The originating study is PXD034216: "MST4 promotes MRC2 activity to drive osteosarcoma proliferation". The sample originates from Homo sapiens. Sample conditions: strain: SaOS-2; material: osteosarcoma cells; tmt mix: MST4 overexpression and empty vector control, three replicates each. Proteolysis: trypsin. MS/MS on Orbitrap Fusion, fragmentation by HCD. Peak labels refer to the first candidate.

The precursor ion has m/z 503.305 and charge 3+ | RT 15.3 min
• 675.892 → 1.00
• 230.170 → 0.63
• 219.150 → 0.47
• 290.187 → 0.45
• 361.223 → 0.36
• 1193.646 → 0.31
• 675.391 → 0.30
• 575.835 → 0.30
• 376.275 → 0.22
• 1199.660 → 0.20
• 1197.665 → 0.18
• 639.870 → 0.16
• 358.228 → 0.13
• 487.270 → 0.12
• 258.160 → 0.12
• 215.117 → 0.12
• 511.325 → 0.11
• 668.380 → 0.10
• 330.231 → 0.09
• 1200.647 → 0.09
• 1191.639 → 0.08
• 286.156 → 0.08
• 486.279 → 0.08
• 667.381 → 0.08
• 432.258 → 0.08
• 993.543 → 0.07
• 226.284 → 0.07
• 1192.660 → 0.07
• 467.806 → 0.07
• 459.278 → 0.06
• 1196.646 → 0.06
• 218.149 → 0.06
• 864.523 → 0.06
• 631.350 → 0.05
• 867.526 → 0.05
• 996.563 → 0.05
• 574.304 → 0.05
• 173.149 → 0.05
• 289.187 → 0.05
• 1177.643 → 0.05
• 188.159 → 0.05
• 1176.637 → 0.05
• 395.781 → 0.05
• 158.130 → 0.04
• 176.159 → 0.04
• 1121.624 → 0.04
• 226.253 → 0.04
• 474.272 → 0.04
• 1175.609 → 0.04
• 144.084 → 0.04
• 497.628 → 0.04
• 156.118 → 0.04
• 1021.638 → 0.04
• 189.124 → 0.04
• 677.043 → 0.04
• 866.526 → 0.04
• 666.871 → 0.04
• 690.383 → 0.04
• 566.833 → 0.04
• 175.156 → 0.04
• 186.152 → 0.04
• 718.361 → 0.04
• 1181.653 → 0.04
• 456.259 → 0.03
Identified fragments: 230.170 -> intact tag; 330.231 -> a1+; 358.228 -> b1+; 376.275 -> y1+; 395.781 -> y3++; 459.278 -> a2+; 467.806 -> y5++; 487.270 -> b2+; 497.628 -> p-NH3+++; 511.325 -> y6++; 574.304 -> b3+; 718.361 -> b5+; 1021.638 -> y6+
Interpretation: [+229.1629]-QESGSGK[+229.1629]K[+229.1629] [99%]
Modified residues: a TMT 6/10/11-plex tag on the N-terminus, a TMT 6/10/11-plex tag on K7 and a TMT 6/10/11-plex tag on K8; Backbone bonds with an ion: 5 of 7; Observed mass: 1506.893 Da; Order not shown by the fragments: G4-S5, G6-K7